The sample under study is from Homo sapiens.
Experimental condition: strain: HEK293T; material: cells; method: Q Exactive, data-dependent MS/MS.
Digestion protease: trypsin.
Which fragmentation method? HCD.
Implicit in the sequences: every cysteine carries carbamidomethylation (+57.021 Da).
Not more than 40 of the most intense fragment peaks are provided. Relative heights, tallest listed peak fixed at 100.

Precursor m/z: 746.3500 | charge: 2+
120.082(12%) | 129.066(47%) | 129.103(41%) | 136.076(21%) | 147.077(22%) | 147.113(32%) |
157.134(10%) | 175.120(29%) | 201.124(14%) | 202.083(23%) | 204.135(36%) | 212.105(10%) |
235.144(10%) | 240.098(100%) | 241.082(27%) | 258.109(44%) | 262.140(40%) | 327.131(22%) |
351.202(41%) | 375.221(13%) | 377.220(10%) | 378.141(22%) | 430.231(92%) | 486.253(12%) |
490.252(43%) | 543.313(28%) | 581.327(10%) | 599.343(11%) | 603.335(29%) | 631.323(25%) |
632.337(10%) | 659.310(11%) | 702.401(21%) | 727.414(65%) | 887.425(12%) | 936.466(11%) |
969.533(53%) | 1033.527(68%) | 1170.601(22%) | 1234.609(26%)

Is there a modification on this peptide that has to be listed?
Affirmative: oxidation on M7.

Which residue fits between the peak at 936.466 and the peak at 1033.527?
It works out to 97.061, which fits proline (P) (residue mass 97.053).

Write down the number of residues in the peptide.
13 residues long.

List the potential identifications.
EQSNPSM[Oxidation]VLDIDK [90%]

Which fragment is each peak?
129.10  y1-H2O
147.11  y1
202.08  internal SN
212.11  internal NP
240.10  b2-H2O
241.08  b2-NH3
258.11  b2
262.14  y2
327.13  b3-H2O
375.22  y3
490.25  y4
603.34  y5
659.31  internal PSM[Oxidation]VLD
702.40  y6
936.47  y8
969.53  y9-CH4SO
1033.53  y9
1170.60  y11-CH4SO
1234.61  y11

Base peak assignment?
m/z 240.098 is identified as b2-H2O, representing the first 2 residues (EQ), charge 1+ after loss of water.

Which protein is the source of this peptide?
Rho-associated protein kinase 1 (ROCK1, Q13464), residues 1160 to 1172.

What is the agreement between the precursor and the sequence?
By calculation the m/z is 746.3534, which means an error of -4.6 ppm.

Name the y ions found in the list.
y1, y2, y3, y4, y5, y6, y8, y9 and y11.